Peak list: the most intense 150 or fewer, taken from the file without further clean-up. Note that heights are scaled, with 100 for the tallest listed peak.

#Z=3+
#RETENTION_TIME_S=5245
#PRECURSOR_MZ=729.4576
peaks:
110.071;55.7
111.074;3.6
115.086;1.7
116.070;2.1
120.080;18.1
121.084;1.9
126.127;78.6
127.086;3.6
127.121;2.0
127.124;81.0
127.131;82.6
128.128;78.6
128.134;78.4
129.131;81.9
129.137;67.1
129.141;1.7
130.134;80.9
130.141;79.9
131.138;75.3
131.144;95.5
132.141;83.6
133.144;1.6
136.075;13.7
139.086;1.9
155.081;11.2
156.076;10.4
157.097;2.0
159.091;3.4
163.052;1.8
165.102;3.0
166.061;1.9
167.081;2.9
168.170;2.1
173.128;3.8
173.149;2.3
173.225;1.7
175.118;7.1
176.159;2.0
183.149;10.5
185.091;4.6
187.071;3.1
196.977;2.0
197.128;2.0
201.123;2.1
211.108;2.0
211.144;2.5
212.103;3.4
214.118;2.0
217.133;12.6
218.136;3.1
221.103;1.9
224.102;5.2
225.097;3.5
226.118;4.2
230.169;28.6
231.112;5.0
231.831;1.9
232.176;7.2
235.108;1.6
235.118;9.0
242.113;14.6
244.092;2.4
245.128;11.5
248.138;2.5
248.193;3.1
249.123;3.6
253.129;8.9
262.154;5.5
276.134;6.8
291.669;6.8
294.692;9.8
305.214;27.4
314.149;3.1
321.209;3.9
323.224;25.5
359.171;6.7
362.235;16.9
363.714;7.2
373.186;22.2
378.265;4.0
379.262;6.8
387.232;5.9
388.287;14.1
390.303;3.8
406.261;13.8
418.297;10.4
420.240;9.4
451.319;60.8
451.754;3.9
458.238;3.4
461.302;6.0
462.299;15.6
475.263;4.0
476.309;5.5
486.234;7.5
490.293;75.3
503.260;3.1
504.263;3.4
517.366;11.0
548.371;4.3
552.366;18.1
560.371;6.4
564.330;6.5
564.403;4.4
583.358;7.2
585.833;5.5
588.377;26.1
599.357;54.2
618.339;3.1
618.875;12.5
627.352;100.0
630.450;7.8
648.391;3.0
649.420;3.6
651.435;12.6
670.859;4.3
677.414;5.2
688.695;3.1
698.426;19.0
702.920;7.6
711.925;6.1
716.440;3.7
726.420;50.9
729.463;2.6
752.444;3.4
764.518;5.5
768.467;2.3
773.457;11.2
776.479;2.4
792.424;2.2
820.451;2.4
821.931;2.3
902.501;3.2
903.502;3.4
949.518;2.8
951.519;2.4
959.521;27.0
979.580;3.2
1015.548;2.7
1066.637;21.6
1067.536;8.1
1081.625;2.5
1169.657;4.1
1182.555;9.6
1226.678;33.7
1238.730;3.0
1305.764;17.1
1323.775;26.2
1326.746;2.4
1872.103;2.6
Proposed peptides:
1. [TMTpro]-DK[TMTpro]VDVASVIVTK[TMTpro] (99%)
Formula: C80[13C]21H175N17[15N]6O28 | Bond coverage: 10 of 11 | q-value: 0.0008 | Order taken from the database: K2-V3
Fragment matches:
131.144  reporter
132.141  reporter
127.131  reporter
129.131  reporter
127.124  reporter
130.134  reporter
130.141  reporter
128.128  reporter
126.127  reporter
128.134  reporter
131.138  reporter
129.137  reporter
451.319  y1
305.214  tag ion
1323.775  b7
1066.637  b4
552.366  y2
1305.764  b7-H2O
651.435  y3
618.875  b6 2+
420.240  b1
702.920  b8-H2O 2+
583.358  b5 2+
711.925  b8 2+
476.309  b3 2+
764.518  y4
768.467  b9 2+
127.121  reporter
129.141  reporter
133.144  reporter
Probably co-isolated: [TMTpro]-GQHVPGSPFQFTVGPLGEGGAHK[TMTpro]/4 at m/z 728.90, with b2 490.293, y2 588.377, b3 627.352, y4 716.440, b4 726.420, y5 773.457, y6 902.501, y7 959.521, y9 1169.657, y10 1226.678

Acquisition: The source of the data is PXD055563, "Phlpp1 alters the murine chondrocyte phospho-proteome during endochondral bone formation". Organism(s): Mus musculus. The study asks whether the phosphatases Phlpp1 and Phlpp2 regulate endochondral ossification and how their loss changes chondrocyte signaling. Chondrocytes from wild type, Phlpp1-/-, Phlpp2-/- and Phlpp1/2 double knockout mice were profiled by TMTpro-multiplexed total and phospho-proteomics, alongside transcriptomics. Digestion enzyme: trypsin. Data acquired on Orbitrap Fusion Lumos.